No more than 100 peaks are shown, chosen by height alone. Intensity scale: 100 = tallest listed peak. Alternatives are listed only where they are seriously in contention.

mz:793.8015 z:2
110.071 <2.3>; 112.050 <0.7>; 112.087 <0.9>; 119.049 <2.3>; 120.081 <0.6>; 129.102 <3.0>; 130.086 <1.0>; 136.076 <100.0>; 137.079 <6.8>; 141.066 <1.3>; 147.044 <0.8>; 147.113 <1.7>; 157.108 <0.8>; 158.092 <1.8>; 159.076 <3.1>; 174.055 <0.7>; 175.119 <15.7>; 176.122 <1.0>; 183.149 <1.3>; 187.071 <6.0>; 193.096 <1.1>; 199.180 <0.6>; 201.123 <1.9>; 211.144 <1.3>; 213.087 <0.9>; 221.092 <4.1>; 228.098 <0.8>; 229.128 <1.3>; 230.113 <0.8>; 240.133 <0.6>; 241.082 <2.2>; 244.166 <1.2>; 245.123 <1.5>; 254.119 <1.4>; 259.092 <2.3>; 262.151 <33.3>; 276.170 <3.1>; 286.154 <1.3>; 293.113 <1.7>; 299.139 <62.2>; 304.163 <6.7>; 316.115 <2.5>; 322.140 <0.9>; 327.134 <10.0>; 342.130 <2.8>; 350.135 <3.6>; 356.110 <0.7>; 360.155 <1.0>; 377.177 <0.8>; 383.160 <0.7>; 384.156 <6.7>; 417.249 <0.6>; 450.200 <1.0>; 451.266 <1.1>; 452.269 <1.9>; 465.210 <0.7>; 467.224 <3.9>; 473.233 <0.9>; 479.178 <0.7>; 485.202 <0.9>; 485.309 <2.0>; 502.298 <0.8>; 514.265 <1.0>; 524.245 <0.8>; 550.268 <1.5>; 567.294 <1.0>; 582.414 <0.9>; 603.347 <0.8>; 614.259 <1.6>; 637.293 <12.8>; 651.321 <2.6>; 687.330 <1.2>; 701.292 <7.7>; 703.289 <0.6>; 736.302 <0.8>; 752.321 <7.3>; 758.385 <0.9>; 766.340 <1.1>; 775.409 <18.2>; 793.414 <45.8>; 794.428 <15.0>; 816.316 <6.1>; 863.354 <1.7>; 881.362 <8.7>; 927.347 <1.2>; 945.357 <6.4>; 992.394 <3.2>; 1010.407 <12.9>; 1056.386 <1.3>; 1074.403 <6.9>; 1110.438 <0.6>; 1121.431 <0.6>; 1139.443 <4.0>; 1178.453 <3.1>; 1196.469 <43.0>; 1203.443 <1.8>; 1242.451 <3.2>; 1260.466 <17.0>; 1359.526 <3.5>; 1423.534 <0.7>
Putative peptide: YYGEEEDSM(ox)YER
Match probability: 99%
Lower-ranked matches: none in contention
PTMs: oxidation on M9 | Mass error: +0.4 ppm | Intensity explained: 68% | Taxon: Spodoptera frugiperda | Order taken from the database: none
Annotated peaks:
m/z 175.119: y1 +R
m/z 304.163: y2 +E
m/z 467.224: y3 +Y
m/z 614.259: y4 +M(ox)
m/z 701.292: y5 +S
m/z 816.316: y6 +D
m/z 945.357: y7 +E
m/z 1074.403: y8 +E
m/z 1203.443: y9 +E
m/z 1260.466: y10 +G
m/z 1423.534: y11 +Y
m/z 327.134: b2 +YY
m/z 384.156: b3 +G
m/z 157.108: y1-18
m/z 158.092: y1-17
m/z 286.154: y2-18
m/z 450.200: y3-17
m/z 637.293: y5-64
m/z 752.321: y6-64
m/z 881.362: y7-64
m/z 927.347: y7-18
m/z 1010.407: y8-64
m/z 1056.386: y8-18
m/z 1139.443: y9-64
m/z 1196.469: y10-64
m/z 1242.451: y10-18
m/z 1359.526: y11-64
m/z 299.139: a2
m/z 159.076: int GE-28
m/z 187.071: int GE
m/z 193.096: int YG-28
m/z 221.092: int YG
m/z 241.082: int EE-18
m/z 259.092: int EE
m/z 293.113: int YE
m/z 316.115: int GEE
m/z 350.135: int YGE
m/z 479.178: int YGEE
m/z 112.087: imm. R-17
m/z 136.076: imm. Y
m/z 137.079: imm. Y M+1
m/z 176.122: y1 M+1

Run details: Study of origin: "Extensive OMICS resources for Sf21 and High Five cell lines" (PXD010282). The study's record names Spodoptera frugiperda and Trichoplusia ni. Recorded for this sample: strain: Sf21; material: cells; extract: tryptic peptides, high pH reversed-phase prefractionated; method: MaxQuant Andromeda peak list, HCD FTMS. Digestion was done with trypsin. Note that fragments of known charge are reported as if singly charged.